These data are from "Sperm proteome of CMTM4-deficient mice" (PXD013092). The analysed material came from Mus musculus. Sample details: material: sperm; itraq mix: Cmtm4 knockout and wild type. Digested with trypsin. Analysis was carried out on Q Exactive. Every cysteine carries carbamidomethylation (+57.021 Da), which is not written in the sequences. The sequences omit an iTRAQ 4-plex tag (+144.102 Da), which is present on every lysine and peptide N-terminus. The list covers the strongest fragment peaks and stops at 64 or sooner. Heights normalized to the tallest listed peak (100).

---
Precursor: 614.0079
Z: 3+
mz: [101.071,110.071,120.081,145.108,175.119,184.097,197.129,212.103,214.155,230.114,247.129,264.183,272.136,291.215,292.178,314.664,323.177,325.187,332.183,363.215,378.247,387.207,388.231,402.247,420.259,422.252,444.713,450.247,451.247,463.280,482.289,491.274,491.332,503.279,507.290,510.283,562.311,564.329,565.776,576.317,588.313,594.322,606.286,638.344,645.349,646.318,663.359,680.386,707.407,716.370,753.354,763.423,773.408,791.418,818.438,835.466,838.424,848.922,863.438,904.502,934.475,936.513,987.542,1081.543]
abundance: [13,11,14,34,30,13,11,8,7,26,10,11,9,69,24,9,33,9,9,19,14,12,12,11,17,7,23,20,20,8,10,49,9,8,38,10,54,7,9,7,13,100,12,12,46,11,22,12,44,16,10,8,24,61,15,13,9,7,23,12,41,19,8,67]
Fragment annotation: y1 +K (291.22); y2 +E (420.26); y3 +S (507.29); y4 +S (594.32); y5 +I (707.41); y6 +Q (835.47); y7 +T (936.51); b1 +F (292.18); b2 +A (363.22); b3 +Q (491.27); b4 +A (562.31); b5 +T (663.36); b6 +Q (791.42); b7 +I (904.50); y2-H2O (402.25); y4-H2O (576.32); y6-NH3 (818.44); b5-H2O (645.35); b6-H2O (773.41); b8-H2O (987.54); a1 (264.18); a3 (463.28); a6 (763.42); internal-TQ-H2O (212.10); internal-TQ (230.11); immonium Q (101.07); immonium F (120.08); tag ion (145.11)
Top candidate: FAQATQITQISSEK (0.99)
PTMs: only the fixed ones
Chemical formula: C75[13C]6H134N20[15N]2O26
Calculated monoisotopic mass: 1838.9982 Da
Precursor mass error: +2.0 ppm
Backbone bonds with an ion: 13 of 13
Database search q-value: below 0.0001
From protein: Spermatogenesis-associated protein 32 (Spata32, Q8C5V0)
Location: 234-247
Neutral mass: 1839.002 Da